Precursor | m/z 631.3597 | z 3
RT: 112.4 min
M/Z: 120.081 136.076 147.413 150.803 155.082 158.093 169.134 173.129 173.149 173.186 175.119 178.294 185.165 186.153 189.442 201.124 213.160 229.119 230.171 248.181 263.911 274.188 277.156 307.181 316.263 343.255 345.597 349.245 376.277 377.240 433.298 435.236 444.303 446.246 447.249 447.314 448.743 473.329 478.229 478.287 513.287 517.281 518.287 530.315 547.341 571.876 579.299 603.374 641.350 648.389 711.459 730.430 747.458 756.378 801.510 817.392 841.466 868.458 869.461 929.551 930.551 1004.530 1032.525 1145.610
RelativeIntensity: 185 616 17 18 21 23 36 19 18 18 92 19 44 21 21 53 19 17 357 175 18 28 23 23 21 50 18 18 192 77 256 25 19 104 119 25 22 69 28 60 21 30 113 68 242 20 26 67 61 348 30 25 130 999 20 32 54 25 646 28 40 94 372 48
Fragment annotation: immonium F 120.081 | immonium Y 136.076 | VT-CO internal 173.129 | LV-CO internal 185.165 | VT internal 201.124 | LV internal 213.160 | DL internal 229.119 | intact tag 230.171 | LY internal 277.156 | a1+ 349.245 | y1+ 376.277 | b1+ 377.240 | y2+ 433.298 | b2+ 478.287 | y3-NH3+ 530.315 | y3+ 547.341 | b3+ 641.350 | y4+ 648.389 | y5-NH3+ 730.430 | y5+ 747.458 | b4+ 756.378 | a5+ 841.466 | b5+ 869.461 | a6+ 1004.530 | b6+ 1032.525 | b7+ 1145.610
Match: [TMT6plex]-FTYDLYLVTNGK[TMT6plex] [0.99]
Modifications: a TMT 6/10/11-plex tag on the N-terminus and a TMT 6/10/11-plex tag on K12 | Elemental formula: C84[13C]8H140N16[15N]2O24 | Theoretical neutral mass: 1891.0497 Da | Precursor error: +4.0 ppm | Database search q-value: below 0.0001 | Measured neutral mass: 1891.057 Da | Residues the ladder does not order: none

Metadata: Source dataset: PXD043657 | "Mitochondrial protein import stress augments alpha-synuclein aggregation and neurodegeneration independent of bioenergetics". The sample analysed here came from Mus musculus. Conditions of this sample: material: spinal cord, Triton X-100 insoluble fraction; extract: 0.5% Triton X-100 insoluble fraction. Enzymatic digestion was performed using trypsin. Acquisition instrument: Orbitrap Fusion Lumos.